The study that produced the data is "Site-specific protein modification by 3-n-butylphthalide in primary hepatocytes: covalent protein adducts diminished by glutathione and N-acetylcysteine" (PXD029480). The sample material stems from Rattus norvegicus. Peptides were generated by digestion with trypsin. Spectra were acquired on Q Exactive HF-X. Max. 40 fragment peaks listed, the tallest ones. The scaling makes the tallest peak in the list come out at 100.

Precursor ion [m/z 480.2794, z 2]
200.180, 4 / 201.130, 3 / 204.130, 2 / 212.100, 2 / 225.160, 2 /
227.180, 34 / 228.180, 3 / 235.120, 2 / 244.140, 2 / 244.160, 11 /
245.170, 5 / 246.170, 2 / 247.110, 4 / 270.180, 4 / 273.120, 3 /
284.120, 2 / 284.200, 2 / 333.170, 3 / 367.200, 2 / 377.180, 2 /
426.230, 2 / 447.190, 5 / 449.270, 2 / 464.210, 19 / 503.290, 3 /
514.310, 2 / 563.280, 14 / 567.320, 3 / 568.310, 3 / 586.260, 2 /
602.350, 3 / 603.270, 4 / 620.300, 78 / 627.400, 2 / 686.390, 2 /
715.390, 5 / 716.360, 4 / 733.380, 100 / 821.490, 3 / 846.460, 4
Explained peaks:
mz,ion
270.180,int IGV
273.120,y2-NH3
367.200,y7^2
377.180,y3
447.190,y4-NH3
464.210,y4
563.280,y5
603.270,y6-NH3
620.300,y6
716.360,y7-NH3
733.380,y7
846.460,y8
Candidate peptides:
  LIIGVSSDR (almost certain)
PTMs: none
Theoretical neutral mass: 958.5447 Da
Explained intensity: 67%
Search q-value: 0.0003
Order not shown by the fragments: S7-R9